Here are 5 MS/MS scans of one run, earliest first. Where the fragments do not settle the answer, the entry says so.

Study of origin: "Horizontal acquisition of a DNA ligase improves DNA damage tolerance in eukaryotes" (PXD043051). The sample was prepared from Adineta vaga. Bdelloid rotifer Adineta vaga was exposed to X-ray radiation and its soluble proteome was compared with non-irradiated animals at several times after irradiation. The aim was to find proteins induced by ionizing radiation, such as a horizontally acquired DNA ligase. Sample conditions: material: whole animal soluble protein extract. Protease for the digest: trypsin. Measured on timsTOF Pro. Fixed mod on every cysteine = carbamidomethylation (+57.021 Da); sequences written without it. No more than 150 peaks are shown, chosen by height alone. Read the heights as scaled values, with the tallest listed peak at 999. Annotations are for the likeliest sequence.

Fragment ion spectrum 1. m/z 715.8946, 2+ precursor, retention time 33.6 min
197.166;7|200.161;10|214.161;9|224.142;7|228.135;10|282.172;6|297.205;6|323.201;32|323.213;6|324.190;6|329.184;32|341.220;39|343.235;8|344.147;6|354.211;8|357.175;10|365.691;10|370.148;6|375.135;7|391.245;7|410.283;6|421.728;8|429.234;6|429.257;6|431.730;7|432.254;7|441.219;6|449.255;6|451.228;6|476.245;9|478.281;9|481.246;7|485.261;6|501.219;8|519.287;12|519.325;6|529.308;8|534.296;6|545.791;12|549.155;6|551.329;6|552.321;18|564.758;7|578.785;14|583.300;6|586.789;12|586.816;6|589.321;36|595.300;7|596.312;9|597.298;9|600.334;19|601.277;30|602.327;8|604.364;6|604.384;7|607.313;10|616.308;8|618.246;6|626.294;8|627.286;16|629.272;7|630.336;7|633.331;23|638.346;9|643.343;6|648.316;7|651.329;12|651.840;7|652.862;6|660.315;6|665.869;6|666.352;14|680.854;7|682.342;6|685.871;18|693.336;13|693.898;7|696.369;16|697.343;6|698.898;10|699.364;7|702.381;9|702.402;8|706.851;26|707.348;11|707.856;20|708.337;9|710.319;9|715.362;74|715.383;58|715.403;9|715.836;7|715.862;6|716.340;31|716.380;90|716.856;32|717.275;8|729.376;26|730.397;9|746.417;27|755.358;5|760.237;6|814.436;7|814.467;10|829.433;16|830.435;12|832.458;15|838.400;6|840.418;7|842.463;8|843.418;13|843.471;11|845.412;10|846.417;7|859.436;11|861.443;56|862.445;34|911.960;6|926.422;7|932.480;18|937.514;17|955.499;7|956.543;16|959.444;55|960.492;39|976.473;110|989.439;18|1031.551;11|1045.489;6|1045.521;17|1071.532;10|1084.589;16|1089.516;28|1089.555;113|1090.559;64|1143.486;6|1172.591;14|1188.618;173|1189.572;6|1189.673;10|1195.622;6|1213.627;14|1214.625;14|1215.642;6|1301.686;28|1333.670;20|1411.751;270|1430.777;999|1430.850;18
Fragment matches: 329.184 y3-H2O; 343.235 b3; 421.728 b7^2+; 478.281 b8^2+; 583.300 b5-NH3; 586.789 y10-NH3^2+; 589.321 y5; 595.300 y10^2+; 600.334 b5; 607.313 b10^2+; 651.840 y11^2+; 702.402 y6; 729.376 b6; 814.467 a7; 842.463 b7; 960.492 y8; 1071.532 y9-NH3; 1084.589 b9; 1195.622 b10-H2O; 1213.627 b10; 1214.625 b10 isotope; 1430.777 prec
Matches:
  KLTQEELLEEAK (90%)
Precursor mass error: +5.7 ppm

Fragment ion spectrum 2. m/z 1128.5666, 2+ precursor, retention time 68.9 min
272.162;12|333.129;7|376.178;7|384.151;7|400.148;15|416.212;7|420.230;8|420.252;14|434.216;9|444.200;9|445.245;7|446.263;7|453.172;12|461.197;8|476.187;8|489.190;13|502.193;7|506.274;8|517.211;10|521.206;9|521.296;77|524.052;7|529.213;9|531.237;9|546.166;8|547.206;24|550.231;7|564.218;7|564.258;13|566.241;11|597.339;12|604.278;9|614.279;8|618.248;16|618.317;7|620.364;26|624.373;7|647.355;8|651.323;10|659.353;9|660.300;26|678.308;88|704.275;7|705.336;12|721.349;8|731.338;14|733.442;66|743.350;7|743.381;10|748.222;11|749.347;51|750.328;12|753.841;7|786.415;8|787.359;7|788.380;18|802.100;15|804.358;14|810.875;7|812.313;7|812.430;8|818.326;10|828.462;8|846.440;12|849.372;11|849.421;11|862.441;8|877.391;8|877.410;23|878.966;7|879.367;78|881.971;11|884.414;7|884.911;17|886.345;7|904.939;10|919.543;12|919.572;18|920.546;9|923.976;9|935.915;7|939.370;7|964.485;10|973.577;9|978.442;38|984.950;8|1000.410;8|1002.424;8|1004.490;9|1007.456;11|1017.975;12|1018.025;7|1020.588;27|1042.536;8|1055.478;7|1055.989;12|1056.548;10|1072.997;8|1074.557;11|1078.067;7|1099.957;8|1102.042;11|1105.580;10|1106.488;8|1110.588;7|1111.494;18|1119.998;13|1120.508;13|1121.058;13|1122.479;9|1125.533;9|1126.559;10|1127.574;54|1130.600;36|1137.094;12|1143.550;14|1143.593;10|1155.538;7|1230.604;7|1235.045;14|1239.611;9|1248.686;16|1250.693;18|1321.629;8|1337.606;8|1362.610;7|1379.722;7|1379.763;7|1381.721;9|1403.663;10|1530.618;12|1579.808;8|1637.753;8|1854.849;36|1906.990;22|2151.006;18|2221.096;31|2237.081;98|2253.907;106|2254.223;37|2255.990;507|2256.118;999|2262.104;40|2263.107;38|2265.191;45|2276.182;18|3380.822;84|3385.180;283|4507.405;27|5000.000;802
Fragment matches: 420.252 y4; 476.187 b5-H2O; 521.296 y5; 547.206 b6-H2O; 620.364 y6; 660.300 b7-H2O; 678.308 b7; 721.349 a8; 731.338 b8-H2O; 733.442 y7; 749.347 b8; 846.440 y16^2+; 877.410 b9; 881.971 y17^2+; 919.543 y9; 920.546 y9 isotope; 1020.588 y10; 1122.479 b11; 1248.686 y12; 1379.722 y13; 1906.990 y19; 2256.118 prec
Matches:
  FSDGSAIAQMNNTSVLVTSVSK (90%)
Precursor mass error: +3.7 ppm

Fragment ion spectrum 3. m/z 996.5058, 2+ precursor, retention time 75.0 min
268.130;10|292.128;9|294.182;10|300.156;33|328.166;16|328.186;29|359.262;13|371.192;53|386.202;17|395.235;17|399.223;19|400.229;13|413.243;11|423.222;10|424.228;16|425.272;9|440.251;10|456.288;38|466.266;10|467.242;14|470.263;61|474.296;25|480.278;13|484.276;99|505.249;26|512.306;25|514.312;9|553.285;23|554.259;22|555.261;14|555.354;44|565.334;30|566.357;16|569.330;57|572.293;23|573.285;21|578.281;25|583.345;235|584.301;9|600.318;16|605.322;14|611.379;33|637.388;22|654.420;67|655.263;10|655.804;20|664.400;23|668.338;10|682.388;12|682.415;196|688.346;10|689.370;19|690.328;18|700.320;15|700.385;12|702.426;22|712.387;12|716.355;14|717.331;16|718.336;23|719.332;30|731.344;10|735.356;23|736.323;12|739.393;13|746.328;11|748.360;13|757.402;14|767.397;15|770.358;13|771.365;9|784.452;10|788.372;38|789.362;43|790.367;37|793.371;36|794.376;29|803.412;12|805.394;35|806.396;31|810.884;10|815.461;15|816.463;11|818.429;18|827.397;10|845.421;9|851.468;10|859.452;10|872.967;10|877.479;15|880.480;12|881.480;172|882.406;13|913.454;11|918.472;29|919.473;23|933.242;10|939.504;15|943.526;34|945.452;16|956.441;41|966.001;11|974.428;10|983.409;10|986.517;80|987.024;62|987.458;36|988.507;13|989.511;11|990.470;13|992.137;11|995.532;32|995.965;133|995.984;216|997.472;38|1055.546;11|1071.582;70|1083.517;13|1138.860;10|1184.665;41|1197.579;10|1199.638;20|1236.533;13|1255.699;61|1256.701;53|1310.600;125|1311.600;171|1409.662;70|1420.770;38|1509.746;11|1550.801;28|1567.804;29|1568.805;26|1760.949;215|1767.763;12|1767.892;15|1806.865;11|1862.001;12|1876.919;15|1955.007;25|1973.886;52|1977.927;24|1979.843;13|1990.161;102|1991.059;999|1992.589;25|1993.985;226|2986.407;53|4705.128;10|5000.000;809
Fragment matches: 371.192 b4; 466.266 b5-H2O; 484.276 b5; 555.354 a6; 565.334 b6-H2O; 583.345 b6; 605.322 y5; 654.420 a7; 655.804 y11^2+; 664.400 b7-H2O; 682.415 b7; 718.336 y6-H2O; 719.332 y6-NH3; 793.371 y7; 794.376 y7 isotope; 956.441 y8; 1199.638 b11; 1310.600 y11; 1311.600 y11 isotope; 1409.662 y12
Matches:
  ALADIVVPQEYGMTVEEK (45%)
  ALADLVVPQEYGMTVEEK (45%)
The sequence fits with Ile and with Leu.

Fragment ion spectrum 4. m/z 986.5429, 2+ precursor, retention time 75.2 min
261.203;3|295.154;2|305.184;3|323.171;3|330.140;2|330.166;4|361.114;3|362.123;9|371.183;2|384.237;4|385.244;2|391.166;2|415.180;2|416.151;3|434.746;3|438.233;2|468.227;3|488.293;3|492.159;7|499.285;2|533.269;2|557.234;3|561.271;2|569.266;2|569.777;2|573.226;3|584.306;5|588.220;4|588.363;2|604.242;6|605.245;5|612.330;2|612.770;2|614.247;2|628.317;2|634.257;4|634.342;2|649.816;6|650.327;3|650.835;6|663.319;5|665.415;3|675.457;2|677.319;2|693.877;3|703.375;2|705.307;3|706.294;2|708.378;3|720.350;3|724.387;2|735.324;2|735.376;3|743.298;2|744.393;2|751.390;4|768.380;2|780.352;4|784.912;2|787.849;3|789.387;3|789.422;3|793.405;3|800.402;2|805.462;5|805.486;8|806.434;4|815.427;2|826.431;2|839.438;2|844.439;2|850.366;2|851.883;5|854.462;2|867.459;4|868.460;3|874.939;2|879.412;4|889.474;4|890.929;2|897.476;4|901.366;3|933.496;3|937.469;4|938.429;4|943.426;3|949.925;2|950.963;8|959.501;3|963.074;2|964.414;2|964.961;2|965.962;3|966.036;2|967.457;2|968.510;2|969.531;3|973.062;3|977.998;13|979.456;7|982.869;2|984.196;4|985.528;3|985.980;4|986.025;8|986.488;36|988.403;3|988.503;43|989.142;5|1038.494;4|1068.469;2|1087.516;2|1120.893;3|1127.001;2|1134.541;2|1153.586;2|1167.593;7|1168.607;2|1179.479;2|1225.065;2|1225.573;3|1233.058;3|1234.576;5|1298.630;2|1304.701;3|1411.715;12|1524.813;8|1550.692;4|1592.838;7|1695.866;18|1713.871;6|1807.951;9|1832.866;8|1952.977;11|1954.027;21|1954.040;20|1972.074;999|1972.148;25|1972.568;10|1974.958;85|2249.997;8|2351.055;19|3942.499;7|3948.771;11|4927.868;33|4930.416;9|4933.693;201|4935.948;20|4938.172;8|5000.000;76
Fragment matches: 384.237 b3; 385.244 b3 isotope; 584.306 b11^2+; 649.816 b12^2+; 665.415 b6; 805.486 y7; 806.434 b15^2+; 1167.593 b11; 1168.607 b11 isotope; 1298.630 b12; 1411.715 b13; 1524.813 b14; 1695.866 b16-NH3; 1807.951 b17-H2O; 1972.074 prec
Matches:
  LNRLPAACVGDMIISTIK (60%)

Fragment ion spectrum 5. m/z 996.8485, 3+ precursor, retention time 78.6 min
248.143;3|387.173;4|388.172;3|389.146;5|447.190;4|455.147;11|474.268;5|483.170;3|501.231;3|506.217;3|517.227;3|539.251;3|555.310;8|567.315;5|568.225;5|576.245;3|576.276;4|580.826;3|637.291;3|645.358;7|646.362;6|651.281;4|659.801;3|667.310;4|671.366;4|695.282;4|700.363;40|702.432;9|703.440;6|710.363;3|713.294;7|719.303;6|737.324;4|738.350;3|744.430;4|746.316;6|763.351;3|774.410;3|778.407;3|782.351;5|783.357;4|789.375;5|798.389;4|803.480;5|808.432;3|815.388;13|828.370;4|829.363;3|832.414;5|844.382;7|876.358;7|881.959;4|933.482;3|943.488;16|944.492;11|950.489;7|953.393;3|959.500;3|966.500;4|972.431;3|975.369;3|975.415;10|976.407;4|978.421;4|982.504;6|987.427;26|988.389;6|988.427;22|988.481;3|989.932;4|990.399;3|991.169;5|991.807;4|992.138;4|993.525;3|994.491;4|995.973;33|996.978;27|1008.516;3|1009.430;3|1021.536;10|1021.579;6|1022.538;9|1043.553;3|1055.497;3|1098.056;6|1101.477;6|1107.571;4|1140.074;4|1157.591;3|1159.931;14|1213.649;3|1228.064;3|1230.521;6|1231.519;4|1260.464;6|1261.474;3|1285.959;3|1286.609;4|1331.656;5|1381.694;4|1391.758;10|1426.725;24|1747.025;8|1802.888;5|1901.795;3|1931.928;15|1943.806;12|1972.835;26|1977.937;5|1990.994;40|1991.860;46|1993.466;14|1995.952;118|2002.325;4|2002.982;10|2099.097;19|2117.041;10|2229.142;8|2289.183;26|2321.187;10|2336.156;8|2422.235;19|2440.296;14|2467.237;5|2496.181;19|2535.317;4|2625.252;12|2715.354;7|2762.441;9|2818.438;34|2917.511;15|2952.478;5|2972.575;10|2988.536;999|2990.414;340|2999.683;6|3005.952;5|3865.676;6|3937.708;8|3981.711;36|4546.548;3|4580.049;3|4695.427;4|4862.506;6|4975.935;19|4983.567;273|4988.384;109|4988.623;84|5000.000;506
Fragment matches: 474.268 y4; 567.315 b6; 700.363 y6; 778.407 b15-NH3^2+; 815.388 y7; 943.488 y8; 944.492 y8 isotope; 991.169 prec-NH3^3+; 1391.758 b14-H2O; 2289.183 b21; 2321.187 y20; 2422.235 y21; 2535.317 y22; 2715.354 b25; 2818.438 y25; 2917.511 y26; 2988.536 prec
Matches:
  AVGPEITKNDLVTAYCSLLKDPEAEVR (60%)